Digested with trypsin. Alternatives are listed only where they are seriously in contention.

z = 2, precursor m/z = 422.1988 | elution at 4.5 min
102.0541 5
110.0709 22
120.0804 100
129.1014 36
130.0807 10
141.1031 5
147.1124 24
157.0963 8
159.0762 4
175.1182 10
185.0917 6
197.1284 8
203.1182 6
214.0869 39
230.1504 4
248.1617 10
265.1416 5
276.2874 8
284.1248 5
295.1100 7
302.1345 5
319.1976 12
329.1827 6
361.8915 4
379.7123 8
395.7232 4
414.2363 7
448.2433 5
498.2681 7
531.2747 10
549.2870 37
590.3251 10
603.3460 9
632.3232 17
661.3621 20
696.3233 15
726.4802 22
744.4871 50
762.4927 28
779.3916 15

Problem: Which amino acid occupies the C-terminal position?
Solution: K = lysine.

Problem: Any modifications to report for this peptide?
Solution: Yes, record oxidation on M2.

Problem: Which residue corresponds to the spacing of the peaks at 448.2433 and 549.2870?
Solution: The gap is 101.0437, which matches threonine (T), residue mass 101.0477.

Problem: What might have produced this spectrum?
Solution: FM[Oxidation]TEATK
How sure: very strong

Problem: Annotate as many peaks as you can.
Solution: 102.0541 imm. E, 120.0804 imm. F, 129.1014 y1-H2O, 147.1124 y1, 230.1504 y2-H2O, 248.1617 y2, 284.1248 internal TEA-H2O, 295.1100 b2, 302.1345 internal TEA, 319.1976 y3, 448.2433 y4, 531.2747 y5-H2O, 549.2870 y5, 632.3232 y6-CH4SO, 696.3233 y6

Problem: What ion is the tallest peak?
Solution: The signal at m/z 120.0804 corresponds to imm. F, namely the immonium ion of phenylalanine.

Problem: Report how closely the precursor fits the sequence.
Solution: The m/z calculates to 422.1995, so the error is -1.6 ppm.

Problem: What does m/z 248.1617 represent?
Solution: m/z 248.1617, ion y2, the last 2 residues (TK), charge 1+.

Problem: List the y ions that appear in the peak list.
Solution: y1, y2, y3, y4, y5 and y6.